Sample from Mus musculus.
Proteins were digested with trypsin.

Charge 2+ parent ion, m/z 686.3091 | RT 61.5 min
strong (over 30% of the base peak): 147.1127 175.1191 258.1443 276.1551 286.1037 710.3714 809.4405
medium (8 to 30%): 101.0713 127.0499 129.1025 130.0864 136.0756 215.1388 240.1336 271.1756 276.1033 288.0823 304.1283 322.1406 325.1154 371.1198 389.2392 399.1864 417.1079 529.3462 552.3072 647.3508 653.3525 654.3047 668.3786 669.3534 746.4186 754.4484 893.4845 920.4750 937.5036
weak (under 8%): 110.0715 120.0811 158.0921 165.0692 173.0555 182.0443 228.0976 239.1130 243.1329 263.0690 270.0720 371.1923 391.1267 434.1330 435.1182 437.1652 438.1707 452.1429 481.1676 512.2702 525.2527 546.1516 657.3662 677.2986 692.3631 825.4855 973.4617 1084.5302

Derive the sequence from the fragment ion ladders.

Neutral mass 1370.604 Da (precursor m/z 686.3091, 2+).

Reading from the C-terminal end, the y series starts at water plus a proton (19.018):
y1 147.1127: +128.0949 = K
y2 276.1551: +129.0424 = E
y3 389.2392: +113.0841 = L/I
y4 552.3072: +163.0680 = Y
y5 653.3525: +101.0453 = T
y6 710.3714: +57.0189 = G
y7 809.4405: +99.0691 = V
y8 937.5036: +128.0631 = Q
y9 1084.5302: +147.0266 = M(+15.99)
Whole peptide (MH+) minus the last y ion: 287.08 = residues left unassigned

For the b series, read from the N-terminus and start from a proton (1.007):
b2 173.0555: +172.0482 = a gap that fits D + G (order open)
b3 288.0823: +115.0268 = D
b4 435.1182: +147.0359 = M(+15.99)

The steps fix [172.0482]DM[Oxidation]QVGTYLEK, where a mass stands for residues that they leave open. Mass does not tell L from I, so L stands for either.

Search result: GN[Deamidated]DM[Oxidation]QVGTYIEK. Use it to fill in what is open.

172.0482 Da is GN[Deamidated], whose residues add up to 172.048.
Its calculated mass is 1370.602 Da, and the precursor gives 1370.604.

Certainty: 98%
Annotation:
mz,ion
147.11,y1
276.16,y2
389.24,y3
552.31,y4
653.35,y5
710.37,y6
809.44,y7
937.50,y8
1084.53,y9
173.06,b2
288.08,b3
435.12,b4
129.10,y1-H2O
130.09,y1-NH3
258.14,y2-H2O
692.36,y6-H2O
920.48,y8-NH3
270.07,b3-H2O
371.12,b4-CH4SO
417.11,b4-H2O
546.15,b5-NH3
654.30,parent-CH4SO++
677.30,parent-H2O++
215.14,int. IE-CO
243.13,int. IE
263.07,int. DM[Oxidation]
276.10,int. M[Oxidation]Q
304.13,int. GTY-H2O
322.14,int. GTY
391.13,int. DM[Oxidation]Q
101.07,imm(Q)
136.08,imm(Y)